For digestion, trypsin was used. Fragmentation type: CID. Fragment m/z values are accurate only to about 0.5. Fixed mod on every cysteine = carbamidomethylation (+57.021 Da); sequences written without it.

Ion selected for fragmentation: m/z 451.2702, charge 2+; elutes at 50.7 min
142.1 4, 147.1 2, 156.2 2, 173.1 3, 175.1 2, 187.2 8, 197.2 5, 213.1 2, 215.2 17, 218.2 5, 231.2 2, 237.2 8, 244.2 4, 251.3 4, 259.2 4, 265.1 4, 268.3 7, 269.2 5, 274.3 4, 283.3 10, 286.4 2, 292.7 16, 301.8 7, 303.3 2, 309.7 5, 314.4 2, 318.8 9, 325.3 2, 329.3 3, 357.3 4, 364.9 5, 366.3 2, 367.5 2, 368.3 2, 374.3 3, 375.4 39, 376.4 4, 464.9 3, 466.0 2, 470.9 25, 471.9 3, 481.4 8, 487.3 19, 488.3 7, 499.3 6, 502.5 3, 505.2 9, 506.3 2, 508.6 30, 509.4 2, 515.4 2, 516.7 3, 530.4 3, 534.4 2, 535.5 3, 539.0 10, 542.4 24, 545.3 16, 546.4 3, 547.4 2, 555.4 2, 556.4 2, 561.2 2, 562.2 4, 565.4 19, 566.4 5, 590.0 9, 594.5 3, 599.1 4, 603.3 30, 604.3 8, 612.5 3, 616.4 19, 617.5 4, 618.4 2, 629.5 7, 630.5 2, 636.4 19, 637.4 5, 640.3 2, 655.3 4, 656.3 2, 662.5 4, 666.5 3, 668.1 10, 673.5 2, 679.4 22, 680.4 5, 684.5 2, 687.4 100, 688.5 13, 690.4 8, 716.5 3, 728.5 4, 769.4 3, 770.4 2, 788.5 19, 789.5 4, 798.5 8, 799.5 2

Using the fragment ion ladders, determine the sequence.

The precursor is at m/z 451.2702, its charge is 2+, and its neutral mass is 900.526 Da.

y series, C-terminal residue first, counted from water plus a proton (19.018):
y1 147.1: +128.1 = K/Q
y2 218.2: +71.1 = A
y(n) 545.3: +327.1 = residues not identified by this step
y(n) 616.4: +71.1 = A
y(n) 687.4: +71.0 = A
y(n) 788.5: +101.1 = T
MH+ - last y ion: 113.0 = L/I

Beginning at a proton (1.007), read the b ions from the N-terminus:
b2 215.2: +214.2 = a gap (could be D + V, or L/I + T, in either order)
b4 357.3: +142.1 = perhaps A + A
b6 555.4: +198.1 = a gap (could be P + T, or V + V, in either order)
b7 684.5: +129.1 = E
From the end of the b ladder to the whole peptide (MH+, less water): 199.0 = a gap (could be A + K/Q, in either order)

Putting the steps together: LTAA[198.1 Da]EA(K/Q). This is not a full sequence. Each L may be isoleucine.

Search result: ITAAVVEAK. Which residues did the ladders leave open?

VV weighs 198.137, for the gap of 198.1.
Its calculated mass is 900.528 Da, and the precursor gives 900.526.

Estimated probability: 0.99
Fragment annotation: 147.1 is y1; 218.2 is y2; 545.3 is y5; 616.4 is y6; 687.4 is y7; 788.5 is y8; 215.2 is b2; 357.3 is b4; 555.4 is b6; 684.5 is b7; 197.2 is b2-H2O; 268.3 is b3-H2O; 666.5 is b7-H2O; 187.2 is a2; 546.4 is y5 M+1; 617.5 is y6 M+1; 688.5 is y7 M+1; 789.5 is y8 M+1